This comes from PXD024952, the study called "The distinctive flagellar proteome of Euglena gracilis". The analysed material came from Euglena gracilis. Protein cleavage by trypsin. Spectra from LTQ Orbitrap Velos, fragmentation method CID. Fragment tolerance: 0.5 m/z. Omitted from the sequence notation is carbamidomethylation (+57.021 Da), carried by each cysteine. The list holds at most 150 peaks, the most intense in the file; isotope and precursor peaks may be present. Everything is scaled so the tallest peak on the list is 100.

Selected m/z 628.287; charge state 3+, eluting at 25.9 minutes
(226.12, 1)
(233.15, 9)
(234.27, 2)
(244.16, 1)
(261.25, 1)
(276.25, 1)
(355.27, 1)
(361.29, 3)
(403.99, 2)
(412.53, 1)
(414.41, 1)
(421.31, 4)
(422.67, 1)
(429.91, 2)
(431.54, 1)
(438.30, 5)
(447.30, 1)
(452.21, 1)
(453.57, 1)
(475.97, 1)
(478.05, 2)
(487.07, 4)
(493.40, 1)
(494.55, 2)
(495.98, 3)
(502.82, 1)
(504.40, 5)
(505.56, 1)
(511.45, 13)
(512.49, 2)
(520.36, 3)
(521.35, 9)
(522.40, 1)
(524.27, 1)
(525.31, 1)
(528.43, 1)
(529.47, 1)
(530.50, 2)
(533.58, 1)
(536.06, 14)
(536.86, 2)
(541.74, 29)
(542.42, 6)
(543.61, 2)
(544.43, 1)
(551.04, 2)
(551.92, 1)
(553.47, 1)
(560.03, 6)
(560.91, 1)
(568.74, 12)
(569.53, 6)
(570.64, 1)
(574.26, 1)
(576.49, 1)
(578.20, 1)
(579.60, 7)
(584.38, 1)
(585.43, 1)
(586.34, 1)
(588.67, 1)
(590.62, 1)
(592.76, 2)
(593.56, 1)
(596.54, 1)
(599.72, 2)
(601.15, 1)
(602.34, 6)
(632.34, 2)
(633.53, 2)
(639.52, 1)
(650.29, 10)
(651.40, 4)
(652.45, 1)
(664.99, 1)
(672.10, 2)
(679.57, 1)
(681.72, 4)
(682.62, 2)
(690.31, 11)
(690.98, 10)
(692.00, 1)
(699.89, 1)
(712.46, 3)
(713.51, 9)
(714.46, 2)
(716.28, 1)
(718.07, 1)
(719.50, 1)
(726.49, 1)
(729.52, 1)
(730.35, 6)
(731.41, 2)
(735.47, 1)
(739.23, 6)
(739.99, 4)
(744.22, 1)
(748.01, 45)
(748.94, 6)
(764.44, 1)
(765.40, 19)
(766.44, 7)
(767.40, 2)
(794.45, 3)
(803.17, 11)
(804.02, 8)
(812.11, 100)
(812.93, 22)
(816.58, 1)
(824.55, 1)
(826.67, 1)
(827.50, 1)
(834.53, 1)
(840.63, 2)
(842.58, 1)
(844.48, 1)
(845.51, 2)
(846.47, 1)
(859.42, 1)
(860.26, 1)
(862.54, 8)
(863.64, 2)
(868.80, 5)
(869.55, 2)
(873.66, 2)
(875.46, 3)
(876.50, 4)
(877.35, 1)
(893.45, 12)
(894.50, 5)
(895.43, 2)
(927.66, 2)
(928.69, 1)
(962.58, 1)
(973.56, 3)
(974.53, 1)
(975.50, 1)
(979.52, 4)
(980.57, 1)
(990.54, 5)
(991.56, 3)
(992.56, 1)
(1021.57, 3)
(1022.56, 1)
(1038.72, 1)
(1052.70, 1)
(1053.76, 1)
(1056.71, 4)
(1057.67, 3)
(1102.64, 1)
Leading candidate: FIKDNEDKQDECWR
Posterior probability: 0.99
Elemental formula: C80H119N23O28S
Calculated mass: 1881.8316 Da
Explained intensity: 55%
Bonds covered: 11 of 13
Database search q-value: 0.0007
Source protein: Paraflagellar rod protein PR40 (O81156)
Measured neutral mass: 1881.839 Da
Fragment assignments: 233.15 is a2, 361.29 is y2, 495.98 is b8(2+), 504.40 is b4, 505.56 is b4+i, 511.45 is y7(2+), 521.35 is y3, 522.40 is y3+i, 541.74 is y12(3+), 568.74 is y8(2+), 633.53 is y9(2+), 650.29 is y4, 651.40 is y4+i, 690.31 is y10(2+), 748.01 is y11(2+), 765.40 is y5, 766.44 is y5+i, 803.17 is y12-H2O(2+), 812.11 is y12(2+), 862.54 is b7, 863.64 is b7+i, 875.46 is y6-H2O, 893.45 is y6, 894.50 is y6+i, 973.56 is b8-NH3, 974.53 is b8-NH3+i, 990.54 is b8, 991.56 is b8+i, 1021.57 is y7, 1022.56 is y7+i